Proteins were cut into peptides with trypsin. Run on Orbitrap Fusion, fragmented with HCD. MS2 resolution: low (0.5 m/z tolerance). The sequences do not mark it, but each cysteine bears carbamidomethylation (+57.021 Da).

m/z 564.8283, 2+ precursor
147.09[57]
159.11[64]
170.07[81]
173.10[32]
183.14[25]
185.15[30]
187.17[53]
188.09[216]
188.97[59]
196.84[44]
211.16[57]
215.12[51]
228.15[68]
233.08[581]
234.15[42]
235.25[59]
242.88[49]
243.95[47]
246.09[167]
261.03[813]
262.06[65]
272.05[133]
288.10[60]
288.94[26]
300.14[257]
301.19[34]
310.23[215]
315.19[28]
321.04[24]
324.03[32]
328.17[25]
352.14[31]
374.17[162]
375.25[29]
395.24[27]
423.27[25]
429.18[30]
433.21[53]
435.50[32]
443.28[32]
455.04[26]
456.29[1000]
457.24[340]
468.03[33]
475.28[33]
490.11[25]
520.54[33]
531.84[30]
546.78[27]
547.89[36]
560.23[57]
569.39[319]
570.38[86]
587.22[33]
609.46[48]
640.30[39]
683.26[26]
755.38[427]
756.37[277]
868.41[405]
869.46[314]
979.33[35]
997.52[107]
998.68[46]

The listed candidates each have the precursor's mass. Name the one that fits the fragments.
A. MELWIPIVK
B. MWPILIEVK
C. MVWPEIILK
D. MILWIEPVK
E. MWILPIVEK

Answer: A (MELWIPIVK).

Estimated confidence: 99%
Peaks accounted for: y4 456.29, b2 261.03, a2 233.08, y6 755.38, y7 868.41, y4 isotope 457.24, y5 569.39, y2 246.09, b3 374.17, y8 997.52, y5 isotope 570.38, y2-H2O 228.15, imm. W 159.11, y1 147.09, b4 560.23, y8 isotope 998.68, b3 isotope 375.25